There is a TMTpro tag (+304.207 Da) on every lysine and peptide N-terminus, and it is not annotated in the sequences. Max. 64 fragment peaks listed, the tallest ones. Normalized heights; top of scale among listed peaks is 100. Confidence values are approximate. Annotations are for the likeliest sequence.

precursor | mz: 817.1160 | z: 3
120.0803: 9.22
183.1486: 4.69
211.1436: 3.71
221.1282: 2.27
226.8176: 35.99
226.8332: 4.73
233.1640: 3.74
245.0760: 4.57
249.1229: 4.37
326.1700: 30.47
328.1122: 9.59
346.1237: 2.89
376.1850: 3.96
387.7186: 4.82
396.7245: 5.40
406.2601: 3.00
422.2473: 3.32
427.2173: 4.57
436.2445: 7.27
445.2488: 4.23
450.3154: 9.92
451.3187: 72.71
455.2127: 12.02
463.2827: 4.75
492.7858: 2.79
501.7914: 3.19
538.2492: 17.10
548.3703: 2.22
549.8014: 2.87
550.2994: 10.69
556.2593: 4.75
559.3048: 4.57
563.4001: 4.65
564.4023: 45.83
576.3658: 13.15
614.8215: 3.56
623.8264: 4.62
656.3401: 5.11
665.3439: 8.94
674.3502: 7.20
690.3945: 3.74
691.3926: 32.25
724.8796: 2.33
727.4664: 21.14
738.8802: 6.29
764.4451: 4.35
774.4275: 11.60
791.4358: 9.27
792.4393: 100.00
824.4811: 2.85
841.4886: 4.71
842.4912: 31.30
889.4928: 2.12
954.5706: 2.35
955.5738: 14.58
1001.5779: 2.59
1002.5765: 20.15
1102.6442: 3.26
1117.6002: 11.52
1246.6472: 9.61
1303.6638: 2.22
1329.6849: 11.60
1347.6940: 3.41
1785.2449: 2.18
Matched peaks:
| m/z | ion |
|---|---|
| 120.0803 | F immonium |
| 183.1486 | int(PL-CO) |
| 211.1436 | int(PL) |
| 221.1282 | int(TF-CO) |
| 245.0760 | int(DE) |
| 249.1229 | int(TF) |
| 326.1700 | int(PLD) |
| 328.1122 | int(DET-H2O) |
| 346.1237 | int(DET) |
| 376.1850 | int(FLD) |
| 406.2601 | b1 |
| 427.2173 | int(IDTP) |
| 451.3187 | y1 |
| 455.2127 | int(PLDE) |
| 463.2827 | b2 |
| 548.3703 | a3 |
| 556.2593 | int(PLDET) |
| 564.4023 | y2 |
| 576.3658 | b3 |
| 691.3926 | b4 |
| 727.4664 | y3 |
| 764.4451 | a5 |
| 774.4275 | b5-H2O |
| 792.4393 | b5 |
| 824.4811 | y4-H2O |
| 842.4912 | y4 |
| 889.4928 | b6 |
| 955.5738 | y5 |
| 1002.5765 | b7 |
| 1102.6442 | y6 |
| 1117.6002 | b8 |
| 1246.6472 | b9 |
| 1329.6849 | b10-H2O |
| 1347.6940 | b10 |
Plausible peptides:
1) TGIDTPLDETFLDYLK - 0.99
Modified residues: only the fixed ones; Formula: C100[13C]14H179N19[15N]4O35; Error: -1.0 ppm; Share of listed intensity explained: 73%; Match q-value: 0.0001; From protein: ABC transporter substrate-binding protein (Bd1982, Q6MLM5); Location: 128-143; Organism: Bdellovibrio bacteriovorus; Residues the ladder does not order: none

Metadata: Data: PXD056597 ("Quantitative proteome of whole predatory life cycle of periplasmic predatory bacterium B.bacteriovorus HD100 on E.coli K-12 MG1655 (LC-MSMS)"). Taxon: Bdellovibrio bacteriovorus HD100. Sample conditions: strain: HD100 and K-12 MG1655; material: cell pellet; genotype: wild type; medium: Ca/HEPES buffer. The peptides come from proteins digested with trypsin. The spectra were recorded on Orbitrap Fusion Lumos.